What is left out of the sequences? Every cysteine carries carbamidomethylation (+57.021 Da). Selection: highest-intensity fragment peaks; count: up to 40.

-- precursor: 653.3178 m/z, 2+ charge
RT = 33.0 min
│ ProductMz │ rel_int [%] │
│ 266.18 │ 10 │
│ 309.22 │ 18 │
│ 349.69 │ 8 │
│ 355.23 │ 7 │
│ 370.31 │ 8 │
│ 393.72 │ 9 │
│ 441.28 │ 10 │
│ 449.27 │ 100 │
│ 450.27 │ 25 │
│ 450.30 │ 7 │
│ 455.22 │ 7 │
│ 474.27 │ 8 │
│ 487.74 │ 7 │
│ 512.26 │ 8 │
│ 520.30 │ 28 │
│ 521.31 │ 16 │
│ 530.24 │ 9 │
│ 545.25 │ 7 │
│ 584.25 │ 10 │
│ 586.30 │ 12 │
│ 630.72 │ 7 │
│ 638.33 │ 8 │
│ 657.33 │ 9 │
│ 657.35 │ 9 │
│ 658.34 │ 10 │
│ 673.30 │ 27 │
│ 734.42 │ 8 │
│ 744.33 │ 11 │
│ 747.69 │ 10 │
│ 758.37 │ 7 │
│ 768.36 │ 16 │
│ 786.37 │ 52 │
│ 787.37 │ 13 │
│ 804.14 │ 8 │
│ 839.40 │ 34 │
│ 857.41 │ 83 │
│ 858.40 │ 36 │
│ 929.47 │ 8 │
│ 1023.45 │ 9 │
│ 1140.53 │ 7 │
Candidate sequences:
#1 EAAGGESALAPSVF [fairly high, 90%]
Modifications: none
Elemental formula: C57H88N14O21
Mass error: -2.9 ppm
Matched intensity: 65%
Cleavages seen: 4 of 13
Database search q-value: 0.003
Precursor neutral mass: 1304.621 Da
Marked peaks:
* 449.27 = y_4
* 450.27 = y_4 isotope
* 520.30 = y_5
* 584.25 = b_7-H2O
* 673.30 = b_8
* 758.37 = a_9
* 768.36 = b_9-H2O
* 786.37 = b_9
* 787.37 = b_9 isotope
* 839.40 = b_10-H2O
* 857.41 = b_10
* 858.40 = b_10 isotope
* 1023.45 = b_12-H2O
* 1140.53 = b_13

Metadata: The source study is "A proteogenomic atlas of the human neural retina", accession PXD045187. This sample is of Homo sapiens origin. Proteogenomic atlas of the healthy human neural retina, combining long-read RNA sequencing, whole-genome sequencing and shotgun proteomics to find novel transcript and protein isoforms. Neural retina from three donors without visual impairment was digested with several proteases to maximise coverage and searched against a custom database of predicted novel open reading frames. Recorded for this sample: material: neural retina; clinical group: healthy (no visual impairment). The digesting enzyme was chymotrypsin. Acquired on timsTOF Pro 2. Low-resolution MS/MS; allow 0.5 m/z on fragment masses.